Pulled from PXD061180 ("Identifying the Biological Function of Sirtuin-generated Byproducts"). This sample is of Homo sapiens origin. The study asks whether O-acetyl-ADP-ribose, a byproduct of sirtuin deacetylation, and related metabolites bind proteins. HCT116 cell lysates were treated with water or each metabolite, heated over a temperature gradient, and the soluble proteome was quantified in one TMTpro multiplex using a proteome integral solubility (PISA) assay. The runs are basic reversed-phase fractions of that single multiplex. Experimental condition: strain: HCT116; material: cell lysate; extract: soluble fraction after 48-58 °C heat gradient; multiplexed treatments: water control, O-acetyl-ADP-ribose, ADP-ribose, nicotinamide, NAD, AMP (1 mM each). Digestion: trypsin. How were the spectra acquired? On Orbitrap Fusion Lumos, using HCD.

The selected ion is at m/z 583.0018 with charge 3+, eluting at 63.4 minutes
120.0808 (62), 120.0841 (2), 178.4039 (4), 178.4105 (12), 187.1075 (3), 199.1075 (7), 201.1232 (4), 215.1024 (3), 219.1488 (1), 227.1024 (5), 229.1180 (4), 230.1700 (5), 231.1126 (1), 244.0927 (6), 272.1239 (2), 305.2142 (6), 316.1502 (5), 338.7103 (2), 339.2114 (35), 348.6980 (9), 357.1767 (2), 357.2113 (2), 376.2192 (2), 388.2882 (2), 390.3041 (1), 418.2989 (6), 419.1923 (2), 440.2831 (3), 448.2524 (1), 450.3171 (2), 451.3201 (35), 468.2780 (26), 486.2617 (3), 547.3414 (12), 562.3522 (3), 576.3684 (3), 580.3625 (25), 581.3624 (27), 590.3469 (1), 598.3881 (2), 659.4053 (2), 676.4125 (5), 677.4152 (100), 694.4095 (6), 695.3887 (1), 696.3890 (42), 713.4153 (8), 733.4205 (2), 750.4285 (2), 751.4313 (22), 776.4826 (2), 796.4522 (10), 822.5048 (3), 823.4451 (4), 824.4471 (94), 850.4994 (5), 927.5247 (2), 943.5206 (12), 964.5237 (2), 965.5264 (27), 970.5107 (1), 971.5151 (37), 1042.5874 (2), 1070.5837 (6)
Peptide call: [+304.2071]-YLDQFVPEK[+304.2071] (prob. 99%)
Modified residues: a TMTpro tag on the N-terminus and a TMTpro tag on K9
Molecular formula: C70[13C]14H129N13[15N]4O22
Calculated monoisotopic mass: 1745.9849 Da
Error: -0.8 ppm
Explained intensity: 76%
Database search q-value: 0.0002
Organism: Homo sapiens
Observed mass: 1745.984 Da
Stretches of unproven order: none
Fragment matches:
Imm-F: 120.0808
PE-28 internal: 199.1075
LD-28 internal: 201.1232
PE internal: 227.1024
LD internal: 229.1180
DQ internal: 244.0927
whole tag: 305.2142
y3^2: 339.2114
LDQ internal: 357.1767
a1: 440.2831
y1: 451.3201
b1: 468.2780
y2-18: 562.3522
y2: 580.3625
b2: 581.3624
y3-18: 659.4053
y3: 677.4152
b3: 696.3890
y4: 776.4826
a4: 796.4522
b4: 824.4471
a5: 943.5206
b5: 971.5151
a6: 1042.5874
b6: 1070.5837